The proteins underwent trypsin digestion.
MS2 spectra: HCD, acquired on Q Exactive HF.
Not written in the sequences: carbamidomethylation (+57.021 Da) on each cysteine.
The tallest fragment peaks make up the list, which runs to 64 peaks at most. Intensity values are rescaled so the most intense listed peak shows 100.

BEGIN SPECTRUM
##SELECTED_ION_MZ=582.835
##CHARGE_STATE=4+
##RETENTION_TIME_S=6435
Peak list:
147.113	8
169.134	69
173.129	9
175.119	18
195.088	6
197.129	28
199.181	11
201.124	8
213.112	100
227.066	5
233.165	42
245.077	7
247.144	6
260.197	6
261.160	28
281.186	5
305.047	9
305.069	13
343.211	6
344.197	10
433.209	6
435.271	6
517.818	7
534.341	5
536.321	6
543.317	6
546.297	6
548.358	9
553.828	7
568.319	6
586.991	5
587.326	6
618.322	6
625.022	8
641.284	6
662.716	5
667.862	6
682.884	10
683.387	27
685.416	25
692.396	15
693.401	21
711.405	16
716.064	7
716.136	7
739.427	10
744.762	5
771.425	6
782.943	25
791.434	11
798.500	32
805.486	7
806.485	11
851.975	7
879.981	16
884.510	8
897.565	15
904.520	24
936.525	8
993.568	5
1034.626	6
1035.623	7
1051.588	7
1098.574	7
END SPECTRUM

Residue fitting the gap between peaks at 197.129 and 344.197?
The two peaks differ by 147.068; this matches phenylalanine (F), residue mass 147.068.

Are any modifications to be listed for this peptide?
No reportable modification.

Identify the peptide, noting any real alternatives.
{"PVFLIGHSLGCLHVLHFLLR": 0.99}

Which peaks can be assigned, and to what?
169.13: a2
175.12: y1
197.13: b2
343.21: y5++
344.20: b3
517.82: y8++
548.36: y4
586.99: y15+++
587.33: y15+++ isotope
682.88: y11++
685.42: y5
711.41: y18+++
739.43: y12++
782.94: y13++
798.50: y6
879.98: y15++
897.57: y7
936.53: y16++
1034.63: y8
1035.62: y8 isotope

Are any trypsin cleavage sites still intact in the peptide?
It has none.

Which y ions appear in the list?
y1, y4, y5, y6, y7, y8, y11, y12, y13, y15, y16 and y18.

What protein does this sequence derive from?
Phosphatidylcholine-sterol acyltransferase (Lcat, P16301), residues 198 to 217.

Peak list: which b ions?
b2 and b3.